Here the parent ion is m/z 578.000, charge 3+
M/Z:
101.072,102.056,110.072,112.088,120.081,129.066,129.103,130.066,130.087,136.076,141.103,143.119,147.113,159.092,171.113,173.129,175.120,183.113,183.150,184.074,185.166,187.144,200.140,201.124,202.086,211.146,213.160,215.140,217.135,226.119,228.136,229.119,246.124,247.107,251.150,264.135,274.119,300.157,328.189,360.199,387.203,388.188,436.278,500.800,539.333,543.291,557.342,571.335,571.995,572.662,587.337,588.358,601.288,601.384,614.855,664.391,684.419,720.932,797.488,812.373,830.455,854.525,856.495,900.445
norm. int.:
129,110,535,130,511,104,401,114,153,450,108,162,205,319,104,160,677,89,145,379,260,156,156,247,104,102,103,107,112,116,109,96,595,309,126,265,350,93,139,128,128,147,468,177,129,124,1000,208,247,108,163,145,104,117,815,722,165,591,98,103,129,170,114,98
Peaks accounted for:
  101.072 a1
  102.056 immonium E
  112.088 immonium R-17
  136.076 immonium Y
  143.119 internal GL-28
  171.113 internal GL
  173.129 internal SL-28
  175.120 y1
  183.113 internal SL-18
  185.166 internal LV-28
  201.124 internal SL
  213.160 internal LV
  229.119 internal DL
  264.135 a2
  274.119 b2-18
  300.157 internal LEG
  328.189 internal LVD
  387.203 b3-18
  388.188 b3-17
  436.278 y8(2+)
  500.800 y9(2+)
  557.342 y10(2+)
  571.335 y5-17
  571.995 p-18(3+)
  588.358 y5
  614.855 y11(2+)
  664.391 y12(2+)
  684.419 y6-17
  720.932 y13(2+)
  854.525 y8-17
  900.445 b8-18
Putative peptide: QYLVDLEGLLGSLRR
Reliability: 99%
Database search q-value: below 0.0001
Neutral mass: 1730.978 Da
Residues whose order the peaks leave open: Q1-Y2, G8-L10, G11-R14

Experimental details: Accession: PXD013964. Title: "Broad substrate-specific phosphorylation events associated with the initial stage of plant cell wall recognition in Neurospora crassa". Species sampled: Neurospora crassa. Conditions of this sample: strain: FGSC 2489; genotype: wild type; medium: Vogel's salts, pre-grown on 2% sucrose; treatment: cellobiose; dose: 0.5%; time: 2 minute. Proteolysis: trypsin. Instrument used: Q Exactive.